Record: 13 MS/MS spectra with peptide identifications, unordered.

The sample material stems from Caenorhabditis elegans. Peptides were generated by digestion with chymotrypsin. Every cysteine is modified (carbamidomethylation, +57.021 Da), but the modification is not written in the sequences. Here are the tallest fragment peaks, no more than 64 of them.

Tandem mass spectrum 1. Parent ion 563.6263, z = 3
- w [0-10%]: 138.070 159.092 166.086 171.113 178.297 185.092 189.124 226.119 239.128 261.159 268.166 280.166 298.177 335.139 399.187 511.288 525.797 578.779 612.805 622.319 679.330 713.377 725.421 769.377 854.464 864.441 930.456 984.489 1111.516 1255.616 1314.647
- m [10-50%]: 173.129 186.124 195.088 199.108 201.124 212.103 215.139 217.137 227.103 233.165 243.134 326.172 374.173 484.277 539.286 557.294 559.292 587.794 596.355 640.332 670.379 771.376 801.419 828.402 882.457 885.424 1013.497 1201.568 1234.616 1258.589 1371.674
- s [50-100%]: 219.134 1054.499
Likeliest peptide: HGKKDFDPEFIGVSL
ID confidence: firm, 99%
Also possible: none close
Error: +0.1 ppm
Intensity explained: 34%
Bond coverage: 8 of 14
Species: Caenorhabditis elegans
Marked peaks: 219.134 -> y2, 195.088 -> b2, 713.377 -> b6, 828.402 -> b7, 1054.499 -> b9, 1201.568 -> b10, 1314.647 -> b11, 1371.674 -> b12, 201.124 -> y2-H2O, 217.137 -> b4-H2O++, 374.173 -> int(PEF)

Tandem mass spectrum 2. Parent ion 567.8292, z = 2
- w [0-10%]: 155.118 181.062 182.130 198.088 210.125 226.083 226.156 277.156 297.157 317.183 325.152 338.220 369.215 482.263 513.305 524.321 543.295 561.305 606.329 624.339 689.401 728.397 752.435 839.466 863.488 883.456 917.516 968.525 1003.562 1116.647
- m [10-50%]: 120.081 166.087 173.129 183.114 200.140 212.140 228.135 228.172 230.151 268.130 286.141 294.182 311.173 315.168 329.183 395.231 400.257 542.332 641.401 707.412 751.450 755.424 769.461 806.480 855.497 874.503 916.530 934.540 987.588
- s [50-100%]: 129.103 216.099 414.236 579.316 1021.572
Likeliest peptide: LSQVKPSTKF
ID confidence: firm, 99%
Also possible: none close
Error: -0.5 ppm
Intensity explained: 69%
Bond coverage: 9 of 9
Species: Caenorhabditis elegans
Marked peaks: 166.087 -> y1, 294.182 -> y2, 395.231 -> y3, 482.263 -> y4, 579.316 -> y5, 707.412 -> y6, 806.480 -> y7, 934.540 -> y8, 1021.572 -> y9, 329.183 -> b3, 277.156 -> y2-NH3, 561.305 -> y5-H2O, 689.401 -> y6-H2O, 916.530 -> y8-H2O, 917.516 -> y8-NH3, 1003.562 -> y9-H2O, 183.114 -> b2-H2O, 311.173 -> b3-H2O, 173.129 -> a2, 198.088 -> int(SQ-H2O), 200.140 -> int(QV-CO), 212.140 -> int(TK-H2O), 216.099 -> int(SQ), 226.156 -> int(KP), 228.135 -> int(QV), 228.172 -> int(VK), 230.151 -> int(TK), 268.130 -> int(PST-H2O), 286.141 -> int(PST), 297.157 -> int(SQV-H2O), 315.168 -> int(SQV), 317.183 -> int(STK), 414.236 -> int(KPST), 120.081 -> F immonium

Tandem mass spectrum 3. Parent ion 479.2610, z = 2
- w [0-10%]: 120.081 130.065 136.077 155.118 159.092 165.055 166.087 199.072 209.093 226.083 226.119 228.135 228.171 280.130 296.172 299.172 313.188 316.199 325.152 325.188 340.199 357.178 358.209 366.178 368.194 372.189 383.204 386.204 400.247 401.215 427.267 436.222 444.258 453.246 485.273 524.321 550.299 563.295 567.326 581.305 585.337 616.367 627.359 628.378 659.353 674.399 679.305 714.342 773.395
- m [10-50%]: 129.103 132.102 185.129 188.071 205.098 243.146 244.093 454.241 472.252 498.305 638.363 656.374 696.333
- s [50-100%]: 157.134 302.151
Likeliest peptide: AINKASAPW
ID confidence: firm, 99%
Also possible: none close
Error: -0.5 ppm
Intensity explained: 50%
Bond coverage: 7 of 8
Species: Caenorhabditis elegans
Marked peaks: 205.098 -> y1, 302.151 -> y2, 659.353 -> y6, 773.395 -> y7, 185.129 -> b2, 299.172 -> b3, 427.267 -> b4, 498.305 -> b5, 585.337 -> b6, 656.374 -> b7, 567.326 -> b6-H2O, 638.363 -> b7-H2O, 157.134 -> a2, 628.378 -> a7, 228.135 -> int(IN), 243.146 -> int(NK), 358.209 -> int(KASA), 401.215 -> int(NKAS), 159.092 -> W immonium

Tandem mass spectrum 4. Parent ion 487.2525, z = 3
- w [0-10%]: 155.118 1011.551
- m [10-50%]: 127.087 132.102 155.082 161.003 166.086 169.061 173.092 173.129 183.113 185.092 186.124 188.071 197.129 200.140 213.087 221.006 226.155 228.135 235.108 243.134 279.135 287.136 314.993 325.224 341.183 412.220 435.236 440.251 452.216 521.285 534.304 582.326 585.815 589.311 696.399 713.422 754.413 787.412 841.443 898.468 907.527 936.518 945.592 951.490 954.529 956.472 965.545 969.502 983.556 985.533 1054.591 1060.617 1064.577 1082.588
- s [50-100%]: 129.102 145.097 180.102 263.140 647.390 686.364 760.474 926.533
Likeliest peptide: DPKVKDGESLAGPF
ID confidence: good, 90%
Also possible: none close
Error: +0.1 ppm
Intensity explained: 13%
Bond coverage: 6 of 13
Species: Caenorhabditis elegans
Marked peaks: 166.086 -> y1, 263.140 -> y2, 213.087 -> b2, 341.183 -> b3, 440.251 -> b4, 956.472 -> b9, 185.092 -> a2

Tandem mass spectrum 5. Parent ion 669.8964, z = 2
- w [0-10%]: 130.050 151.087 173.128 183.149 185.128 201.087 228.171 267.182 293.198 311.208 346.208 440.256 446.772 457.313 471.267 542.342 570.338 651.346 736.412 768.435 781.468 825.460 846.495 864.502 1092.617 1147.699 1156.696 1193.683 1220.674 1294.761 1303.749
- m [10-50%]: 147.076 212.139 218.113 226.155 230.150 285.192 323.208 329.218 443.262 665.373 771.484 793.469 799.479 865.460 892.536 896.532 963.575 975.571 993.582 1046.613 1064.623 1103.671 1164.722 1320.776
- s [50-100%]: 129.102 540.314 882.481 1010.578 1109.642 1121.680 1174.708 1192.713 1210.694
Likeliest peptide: KTVKGREPPKAQ
ID confidence: firm, 99%
Also possible: none close
Error: +0.2 ppm
Intensity explained: 76%
Bond coverage: 10 of 11
Species: Caenorhabditis elegans
Marked peaks: 147.076 -> y1, 218.113 -> y2, 346.208 -> y3, 443.262 -> y4, 540.314 -> y5, 825.460 -> y7, 882.481 -> y8, 1010.578 -> y9, 1109.642 -> y10, 1210.694 -> y11, 230.150 -> b2, 329.218 -> b3, 457.313 -> b4, 799.479 -> b7, 896.532 -> b8, 993.582 -> b9, 1121.680 -> b10, 1192.713 -> b11, 130.050 -> y1-NH3, 201.087 -> y2-NH3, 651.346 -> y6-H2O, 865.460 -> y8-NH3, 1092.617 -> y10-NH3, 212.139 -> b2-H2O, 311.208 -> b3-H2O, 781.468 -> b7-H2O, 440.256 -> b8-NH3++, 975.571 -> b9-H2O, 1103.671 -> b10-H2O, 1174.708 -> b11-H2O, 771.484 -> a7, 1164.722 -> a11, 226.155 -> int(PK), 228.171 -> int(VK), 285.192 -> int(VKG), 323.208 -> int(PPK), 471.267 -> int(KGRE)

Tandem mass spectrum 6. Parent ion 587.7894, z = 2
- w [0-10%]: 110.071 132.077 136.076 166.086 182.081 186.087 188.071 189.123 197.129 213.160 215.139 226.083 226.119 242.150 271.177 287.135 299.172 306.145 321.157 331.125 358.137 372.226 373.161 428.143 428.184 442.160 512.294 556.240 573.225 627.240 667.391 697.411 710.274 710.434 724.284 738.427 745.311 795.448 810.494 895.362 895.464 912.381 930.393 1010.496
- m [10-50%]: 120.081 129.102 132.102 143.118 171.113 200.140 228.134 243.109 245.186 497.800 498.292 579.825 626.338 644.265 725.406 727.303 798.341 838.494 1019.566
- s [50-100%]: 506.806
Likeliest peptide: NQDSQATAGGIL
ID confidence: firm, 99%
Also possible: none close
Error: +1.4 ppm
Intensity explained: 27%
Bond coverage: 7 of 11
Marked peaks: 132.102 -> y1, 245.186 -> y2, 243.109 -> b2, 358.137 -> b3, 573.225 -> b5, 644.265 -> b6, 745.311 -> b7, 930.393 -> b10, 226.083 -> b2-NH3, 428.143 -> b4-NH3, 627.240 -> b6-NH3, 727.303 -> b7-H2O, 798.341 -> b8-H2O, 912.381 -> b10-H2O, 186.087 -> int(AGG), 228.134 -> int(GGI), 287.135 -> int(SQA), 299.172 -> int(AGGI), 331.125 -> int(QDS)

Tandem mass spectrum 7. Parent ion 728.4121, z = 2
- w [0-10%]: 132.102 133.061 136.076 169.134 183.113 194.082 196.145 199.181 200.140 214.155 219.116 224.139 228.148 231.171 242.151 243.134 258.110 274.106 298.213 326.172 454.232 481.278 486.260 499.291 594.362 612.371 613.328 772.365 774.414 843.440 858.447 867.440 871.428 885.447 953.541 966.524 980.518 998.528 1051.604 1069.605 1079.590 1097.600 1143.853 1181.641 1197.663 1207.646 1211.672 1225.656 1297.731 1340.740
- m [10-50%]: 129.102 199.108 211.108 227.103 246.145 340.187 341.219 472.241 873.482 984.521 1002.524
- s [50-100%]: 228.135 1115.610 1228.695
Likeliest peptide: VQIIEVRDQGSVL
ID confidence: firm, 99%
Also possible: none close
Error: +0.2 ppm
Intensity explained: 60%
Bond coverage: 8 of 12
Species: Caenorhabditis elegans
Marked peaks: 132.102 -> y1, 231.171 -> y2, 774.414 -> y7, 873.482 -> y8, 1002.524 -> y9, 1115.610 -> y10, 1228.695 -> y11, 228.135 -> b2, 341.219 -> b3, 953.541 -> b8, 1225.656 -> b11, 613.328 -> b11++, 486.260 -> y5-NH3, 984.521 -> y9-H2O, 1097.600 -> y10-H2O, 1211.672 -> y11-NH3, 211.108 -> b2-NH3, 1207.646 -> b11-H2O, 200.140 -> a2, 1197.663 -> a11, 214.155 -> int(QI-CO), 242.151 -> int(QI), 243.134 -> int(IE)

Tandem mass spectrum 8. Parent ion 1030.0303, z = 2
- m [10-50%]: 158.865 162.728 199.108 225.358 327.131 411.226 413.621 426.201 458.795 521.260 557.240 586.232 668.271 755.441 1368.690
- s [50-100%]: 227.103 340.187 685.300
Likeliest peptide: VPNDMQVGQTGKIVAPELY
ID confidence: good, 90%
Also possible: none close
Error: +0.2 ppm
Intensity explained: 59%
Bond coverage: 5 of 18
Species: Caenorhabditis elegans
Marked peaks: 521.260 -> y4, 426.201 -> b4, 557.240 -> b5, 685.300 -> b6, 1368.690 -> b13, 668.271 -> b6-NH3, 327.131 -> int(PND), 340.187 -> int(PEL), 411.226 -> int(APEL), 586.232 -> int(PNDMQ)

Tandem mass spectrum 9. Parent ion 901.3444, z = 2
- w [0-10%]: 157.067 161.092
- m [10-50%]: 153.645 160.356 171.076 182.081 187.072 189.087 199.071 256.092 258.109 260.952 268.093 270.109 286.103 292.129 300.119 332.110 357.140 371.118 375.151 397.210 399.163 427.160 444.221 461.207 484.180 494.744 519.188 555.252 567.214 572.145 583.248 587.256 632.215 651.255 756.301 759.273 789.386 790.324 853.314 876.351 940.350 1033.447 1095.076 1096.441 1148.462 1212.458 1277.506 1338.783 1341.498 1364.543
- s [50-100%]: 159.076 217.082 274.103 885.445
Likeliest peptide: SADTSEDGVSSDHGM(ox)QY
ID confidence: firm, 99%
Also possible: none close
Error: -0.1 ppm
Intensity explained: 35%
Bond coverage: 8 of 16
Species: Caenorhabditis elegans
Marked peaks: 182.081 -> y1, 651.255 -> y5, 853.314 -> y7, 940.350 -> y8, 1096.441 -> y10, 159.076 -> b2, 274.103 -> b3, 375.151 -> b4, 292.129 -> y2-H2O, 587.256 -> y5-CH4SO, 876.351 -> y8-CH4SO, 256.092 -> b3-H2O, 357.140 -> b4-H2O, 332.110 -> int(SED), 427.160 -> int(SSDH)

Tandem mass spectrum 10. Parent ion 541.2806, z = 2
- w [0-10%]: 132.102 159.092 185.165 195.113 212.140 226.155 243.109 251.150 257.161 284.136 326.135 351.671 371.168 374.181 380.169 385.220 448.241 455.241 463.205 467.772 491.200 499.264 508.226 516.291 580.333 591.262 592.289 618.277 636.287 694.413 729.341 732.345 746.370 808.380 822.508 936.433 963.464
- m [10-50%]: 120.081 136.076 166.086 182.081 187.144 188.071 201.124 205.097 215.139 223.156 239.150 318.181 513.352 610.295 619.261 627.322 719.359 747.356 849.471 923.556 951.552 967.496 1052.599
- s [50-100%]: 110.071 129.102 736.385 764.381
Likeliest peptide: KQQNQHIW
ID confidence: firm, 99%
Also possible: none close
Error: +0.2 ppm
Intensity explained: 46%
Bond coverage: 6 of 7
Species: Caenorhabditis elegans
Marked peaks: 205.097 -> y1, 318.181 -> y2, 455.241 -> y3, 257.161 -> b2, 385.220 -> b3, 499.264 -> b4, 627.322 -> b5, 764.381 -> b6, 808.380 -> y6-NH3, 936.433 -> y7-NH3, 239.150 -> b2-H2O, 610.295 -> b5-NH3, 746.370 -> b6-H2O, 747.356 -> b6-NH3, 374.181 -> b6-NH3++, 736.385 -> a6, 371.168 -> int(QQN), 380.169 -> int(NQH), 508.226 -> int(QNQH), 110.071 -> H immonium, 159.092 -> W immonium

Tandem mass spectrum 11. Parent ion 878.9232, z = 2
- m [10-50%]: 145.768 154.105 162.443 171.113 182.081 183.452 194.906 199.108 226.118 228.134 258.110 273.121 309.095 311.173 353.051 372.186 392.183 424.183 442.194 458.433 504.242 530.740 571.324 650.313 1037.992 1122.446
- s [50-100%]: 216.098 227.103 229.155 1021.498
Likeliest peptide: SQGVKASSFEPESQLY
ID confidence: good, 90%
Also possible: none close
Error: +0.2 ppm
Intensity explained: 33%
Bond coverage: 6 of 15
Species: Caenorhabditis elegans
Marked peaks: 182.081 -> y1, 216.098 -> b2, 273.121 -> b3, 372.186 -> b4, 571.324 -> b6, 1021.498 -> b10, 442.194 -> int(PESQ)

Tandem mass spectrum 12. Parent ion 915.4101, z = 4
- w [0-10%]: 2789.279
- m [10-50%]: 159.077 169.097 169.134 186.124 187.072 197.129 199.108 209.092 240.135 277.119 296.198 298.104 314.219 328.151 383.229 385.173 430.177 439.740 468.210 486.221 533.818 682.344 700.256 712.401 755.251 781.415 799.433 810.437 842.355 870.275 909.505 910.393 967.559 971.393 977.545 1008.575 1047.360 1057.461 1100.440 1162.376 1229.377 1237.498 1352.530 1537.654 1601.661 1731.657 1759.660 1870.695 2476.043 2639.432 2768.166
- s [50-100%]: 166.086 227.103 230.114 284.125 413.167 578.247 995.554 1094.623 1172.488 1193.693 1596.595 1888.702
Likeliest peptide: GKKPETASPVVVPAAKDDEDEEHDEDYEPEGEF
ID confidence: good, 90%
Also possible: none close
Error: -0.1 ppm
Intensity explained: 45%
Bond coverage: 10 of 32
Species: Caenorhabditis elegans
Marked peaks: 166.086 -> y1, 578.247 -> y5, 186.124 -> b2, 314.219 -> b3, 712.401 -> b7, 799.433 -> b8, 995.554 -> b10, 1094.623 -> b11, 1193.693 -> b12, 2789.279 -> b26, 277.119 -> y2-H2O, 169.097 -> b2-NH3, 781.415 -> b8-H2O, 439.740 -> b9-H2O++, 977.545 -> b10-H2O, 967.559 -> a10, 240.135 -> int(PAA), 284.125 -> int(PEG), 296.198 -> int(PVV), 328.151 -> int(PET), 383.229 -> int(SPVV), 413.167 -> int(EPEG), 486.221 -> int(PETAS)

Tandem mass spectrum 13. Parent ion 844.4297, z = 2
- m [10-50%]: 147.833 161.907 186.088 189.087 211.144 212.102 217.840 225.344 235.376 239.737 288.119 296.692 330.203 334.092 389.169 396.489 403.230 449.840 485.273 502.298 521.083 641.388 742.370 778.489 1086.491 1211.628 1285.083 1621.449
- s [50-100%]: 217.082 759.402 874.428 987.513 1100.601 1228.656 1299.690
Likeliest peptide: SEATAQLIDQEVRDL
ID confidence: firm, 99%
Also possible: none close
Error: +1.4 ppm
Intensity explained: 67%
Bond coverage: 10 of 14
Species: Caenorhabditis elegans
Marked peaks: 403.230 -> y3, 502.298 -> y4, 759.402 -> y6, 874.428 -> y7, 987.513 -> y8, 1100.601 -> y9, 1228.656 -> y10, 1299.690 -> y11, 217.082 -> b2, 288.119 -> b3, 389.169 -> b4, 485.273 -> y4-NH3, 742.370 -> y6-NH3, 1211.628 -> y10-NH3, 189.087 -> a2